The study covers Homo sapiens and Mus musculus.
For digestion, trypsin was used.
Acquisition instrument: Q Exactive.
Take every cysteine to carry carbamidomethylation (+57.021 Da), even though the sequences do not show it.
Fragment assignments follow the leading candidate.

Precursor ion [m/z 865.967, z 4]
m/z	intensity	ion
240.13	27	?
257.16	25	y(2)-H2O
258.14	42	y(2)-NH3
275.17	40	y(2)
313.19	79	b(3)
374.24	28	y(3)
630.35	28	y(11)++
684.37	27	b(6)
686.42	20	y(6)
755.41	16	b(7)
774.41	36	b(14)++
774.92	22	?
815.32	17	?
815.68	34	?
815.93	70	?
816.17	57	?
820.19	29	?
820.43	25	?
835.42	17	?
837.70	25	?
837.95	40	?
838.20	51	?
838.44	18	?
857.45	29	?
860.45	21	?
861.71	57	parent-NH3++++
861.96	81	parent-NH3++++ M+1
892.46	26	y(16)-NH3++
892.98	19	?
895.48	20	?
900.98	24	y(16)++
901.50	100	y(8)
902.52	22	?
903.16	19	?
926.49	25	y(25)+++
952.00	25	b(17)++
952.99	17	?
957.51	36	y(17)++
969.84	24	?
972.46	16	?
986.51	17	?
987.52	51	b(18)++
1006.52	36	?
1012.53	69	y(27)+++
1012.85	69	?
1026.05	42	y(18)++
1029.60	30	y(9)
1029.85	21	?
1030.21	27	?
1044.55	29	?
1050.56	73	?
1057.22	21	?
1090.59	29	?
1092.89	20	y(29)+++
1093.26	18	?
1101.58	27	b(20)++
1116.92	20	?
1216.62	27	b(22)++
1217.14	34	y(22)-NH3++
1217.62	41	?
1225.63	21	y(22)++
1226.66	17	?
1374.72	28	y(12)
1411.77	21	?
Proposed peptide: LAQLEEAKQASIQHIQNAIDTEKSQQALVQK
Conf.: very strong
Alternatives: n/a
Modified residues: none; Chemical formula: C148H250N44O51; Calculated monoisotopic mass: 3459.8322 Da; Share of listed intensity explained: 50%; Backbone bonds with an ion: 18 of 30; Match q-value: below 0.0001; Protein: ATP synthase peripheral stalk subunit b, mitochondrial (ATP5PB, P24539); Protein's organism: Homo sapiens; Order not shown by the fragments: L1-A2, K8-Q9, A10-Q13, Q16-N17, T21-E22, S24-Q25, Q26-L28, Q30-K31